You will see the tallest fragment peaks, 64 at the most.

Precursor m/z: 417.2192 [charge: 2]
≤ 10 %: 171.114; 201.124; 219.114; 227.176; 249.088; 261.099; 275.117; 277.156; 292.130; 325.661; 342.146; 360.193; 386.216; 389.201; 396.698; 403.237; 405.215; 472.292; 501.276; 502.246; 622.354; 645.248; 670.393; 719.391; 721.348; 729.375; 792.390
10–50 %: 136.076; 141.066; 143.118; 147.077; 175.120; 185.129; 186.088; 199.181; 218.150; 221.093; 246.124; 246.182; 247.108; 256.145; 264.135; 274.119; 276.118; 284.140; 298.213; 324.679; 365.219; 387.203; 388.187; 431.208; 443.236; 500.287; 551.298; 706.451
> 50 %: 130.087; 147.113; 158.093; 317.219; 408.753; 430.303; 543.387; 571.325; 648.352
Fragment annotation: [(147.113, "y1"), (218.150, "y2"), (365.219, "y3"), (551.298, "y4"), (648.352, "y5"), (324.679, "y5²⁺"), (719.391, "y6"), (186.088, "b2"), (130.087, "y1-NH3"), (201.124, "y2-NH3"), (158.093, "a2"), (431.208, "PWF internal"), (502.246, "APWF internal")]
Proposed sequence: NAPWFAK (99%)
PTMs: none | Elemental formula: C41H56N10O9 | Bonds covered: 6 of 6 | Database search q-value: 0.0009 | Protein: SET domain-containing protein (CHLRE_08g368700v5, A0A2K3DH51) | Order not fixed by the main ion series: none
Likely interfering peptide: QYLIAVK, 2+, precursor 417.76. Ions: y2 246.182, b2 292.130, y3 317.219, b3 405.215, y4 430.303, y5 543.387, y6 706.451

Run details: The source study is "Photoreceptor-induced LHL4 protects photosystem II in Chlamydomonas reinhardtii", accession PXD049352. Species of origin: Chlamydomonas reinhardtii. Protein digestion was performed with trypsin. The instrument was Orbitrap Exploris 480.